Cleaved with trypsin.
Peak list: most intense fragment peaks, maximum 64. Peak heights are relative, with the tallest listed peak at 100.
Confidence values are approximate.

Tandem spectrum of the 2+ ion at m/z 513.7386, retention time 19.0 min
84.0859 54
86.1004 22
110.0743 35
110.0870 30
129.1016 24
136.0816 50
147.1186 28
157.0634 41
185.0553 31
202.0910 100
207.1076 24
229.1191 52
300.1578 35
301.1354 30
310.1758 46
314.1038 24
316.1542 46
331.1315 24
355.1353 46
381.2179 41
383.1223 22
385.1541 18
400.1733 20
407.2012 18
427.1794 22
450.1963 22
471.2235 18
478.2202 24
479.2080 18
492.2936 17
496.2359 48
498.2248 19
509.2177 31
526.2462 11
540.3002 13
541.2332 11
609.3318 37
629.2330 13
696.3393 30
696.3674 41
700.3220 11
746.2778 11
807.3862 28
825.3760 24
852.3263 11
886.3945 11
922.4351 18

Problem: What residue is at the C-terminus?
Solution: Lysine, i.e. K.

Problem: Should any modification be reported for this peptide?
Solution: Negative.

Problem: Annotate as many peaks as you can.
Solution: 310.1758: y2 +YK | 381.2179: y3 +A | 496.2359: y4 +D | 609.3318: y5 +I | 696.3674: y6 +S | 331.1315: b3 +SNE | 479.2080: y4-NH3 | 807.3862: y7-H2O | 922.4351: y8-NH3 | 185.0553: b2-NH3 | 314.1038: b3-NH3 | 300.1578: int IDA | 316.1542: int SID | 86.1004: Imm-L/I

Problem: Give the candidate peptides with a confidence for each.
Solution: {"SNESIDAYK": "99%"}